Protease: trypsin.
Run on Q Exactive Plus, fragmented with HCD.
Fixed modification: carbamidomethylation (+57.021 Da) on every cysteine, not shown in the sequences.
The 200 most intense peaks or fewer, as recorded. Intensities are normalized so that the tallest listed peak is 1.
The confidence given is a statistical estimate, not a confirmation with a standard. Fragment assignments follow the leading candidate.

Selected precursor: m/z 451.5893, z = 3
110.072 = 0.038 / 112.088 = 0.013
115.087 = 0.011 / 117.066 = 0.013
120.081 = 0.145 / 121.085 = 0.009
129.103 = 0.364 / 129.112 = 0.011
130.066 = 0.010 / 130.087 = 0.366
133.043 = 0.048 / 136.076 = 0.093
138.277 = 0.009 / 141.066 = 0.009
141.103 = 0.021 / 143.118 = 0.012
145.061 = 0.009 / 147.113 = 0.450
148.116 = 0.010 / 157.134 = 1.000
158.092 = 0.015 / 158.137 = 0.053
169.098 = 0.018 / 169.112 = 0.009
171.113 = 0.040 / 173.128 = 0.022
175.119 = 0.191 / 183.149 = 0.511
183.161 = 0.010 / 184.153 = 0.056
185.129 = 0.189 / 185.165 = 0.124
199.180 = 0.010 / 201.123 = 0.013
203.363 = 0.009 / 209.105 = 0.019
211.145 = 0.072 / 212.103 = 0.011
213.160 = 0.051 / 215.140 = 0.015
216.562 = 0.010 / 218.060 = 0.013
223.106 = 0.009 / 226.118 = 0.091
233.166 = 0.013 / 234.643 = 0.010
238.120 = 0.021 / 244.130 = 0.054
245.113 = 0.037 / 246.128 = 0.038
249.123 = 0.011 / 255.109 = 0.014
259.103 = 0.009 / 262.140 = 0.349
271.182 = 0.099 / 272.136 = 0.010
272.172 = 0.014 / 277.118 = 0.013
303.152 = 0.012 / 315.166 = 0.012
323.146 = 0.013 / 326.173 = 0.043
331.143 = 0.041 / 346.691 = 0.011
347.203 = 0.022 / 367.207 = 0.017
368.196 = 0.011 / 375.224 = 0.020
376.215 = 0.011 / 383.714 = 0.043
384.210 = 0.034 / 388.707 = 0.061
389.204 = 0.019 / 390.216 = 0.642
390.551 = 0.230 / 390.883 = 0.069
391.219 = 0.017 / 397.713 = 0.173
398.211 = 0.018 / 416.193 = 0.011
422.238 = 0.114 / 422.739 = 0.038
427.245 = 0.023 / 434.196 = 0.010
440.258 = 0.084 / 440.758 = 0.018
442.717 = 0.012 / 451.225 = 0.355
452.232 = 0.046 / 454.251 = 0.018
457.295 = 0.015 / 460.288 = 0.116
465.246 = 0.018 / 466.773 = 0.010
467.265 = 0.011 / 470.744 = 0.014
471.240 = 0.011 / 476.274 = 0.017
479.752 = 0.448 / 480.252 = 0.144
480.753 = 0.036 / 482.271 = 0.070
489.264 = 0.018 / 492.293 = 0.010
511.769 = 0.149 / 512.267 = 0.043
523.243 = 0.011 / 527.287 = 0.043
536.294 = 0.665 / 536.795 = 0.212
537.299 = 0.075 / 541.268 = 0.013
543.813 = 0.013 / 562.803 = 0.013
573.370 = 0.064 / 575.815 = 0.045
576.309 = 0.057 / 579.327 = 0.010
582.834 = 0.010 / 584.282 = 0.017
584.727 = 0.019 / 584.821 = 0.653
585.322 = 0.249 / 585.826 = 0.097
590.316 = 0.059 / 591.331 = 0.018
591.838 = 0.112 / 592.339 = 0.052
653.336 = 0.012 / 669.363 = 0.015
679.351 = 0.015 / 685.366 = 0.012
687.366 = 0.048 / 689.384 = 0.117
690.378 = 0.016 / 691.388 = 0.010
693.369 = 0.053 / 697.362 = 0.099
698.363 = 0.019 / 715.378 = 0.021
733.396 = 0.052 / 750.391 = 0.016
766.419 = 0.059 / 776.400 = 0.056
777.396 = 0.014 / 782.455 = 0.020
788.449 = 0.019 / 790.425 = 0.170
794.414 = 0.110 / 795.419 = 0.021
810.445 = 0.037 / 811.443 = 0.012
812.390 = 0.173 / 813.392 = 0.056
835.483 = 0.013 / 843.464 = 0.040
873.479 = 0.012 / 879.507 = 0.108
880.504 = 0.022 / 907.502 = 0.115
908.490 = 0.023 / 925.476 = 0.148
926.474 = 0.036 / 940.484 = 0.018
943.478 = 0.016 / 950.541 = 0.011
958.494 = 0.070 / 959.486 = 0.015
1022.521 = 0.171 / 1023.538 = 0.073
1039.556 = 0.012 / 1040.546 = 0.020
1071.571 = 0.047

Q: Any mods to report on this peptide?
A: Nope.

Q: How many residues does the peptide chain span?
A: The peptide is 12 residues long.

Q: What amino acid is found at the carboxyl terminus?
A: Lysine, written K.

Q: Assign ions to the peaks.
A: 147.113 (y1); 262.140 (y2); 375.224 (y3); 476.274 (y4); 590.316 (y5); 687.366 (y6); 843.464 (y7); 422.238 (y7^2); 958.494 (y8); 479.752 (y8^2); 1071.571 (y9); 536.294 (y9^2); 584.821 (y10^2); 390.216 (y10^3); 185.129 (b2); 129.103 (y1-18); 130.087 (y1-17); 244.130 (y2-18); 245.113 (y2-17); 669.363 (y6-18); 940.484 (y8-18); 470.744 (y8-18^2); 471.240 (y8-17^2); 527.287 (y9-18^2); 575.815 (y10-18^2); 576.309 (y10-17^2); 157.134 (a2); 183.149 (internal-LP-28); 211.145 (internal-LP); 212.103 (internal-PN); 215.140 (internal-TL); 272.136 (internal-DR); 326.173 (internal-PID); 482.271 (internal-PIDR); 579.327 (internal-PIDRP); 693.369 (internal-PIDRPN); 112.088 (imm. R-17); 129.112 (imm. R); 148.116 (y1 13C); 158.137 (a2 13C); 184.153 (internal-LP-28 13C); 390.551 (y10^3 13C); 390.883 (y10^3 13C2); 391.219 (y10^3 13C3); 422.739 (y7^2 13C); 480.252 (y8^2 13C); 480.753 (y8^2 13C2); 536.795 (y9^2 13C); 537.299 (y9^2 13C2); 585.322 (y10^2 13C); 585.826 (y10^2 13C2)

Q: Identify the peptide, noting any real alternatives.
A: ALPIDRPNTLDK (prob. 99%)
Another precursor seems to contribute: IGCIITAR, 2+, precursor 452.26. Ions: 171.113 (b2); 175.119 (y1); 331.143 (b3); 347.203 (y3); 460.288 (y4); 573.370 (y5); 790.425 (y7)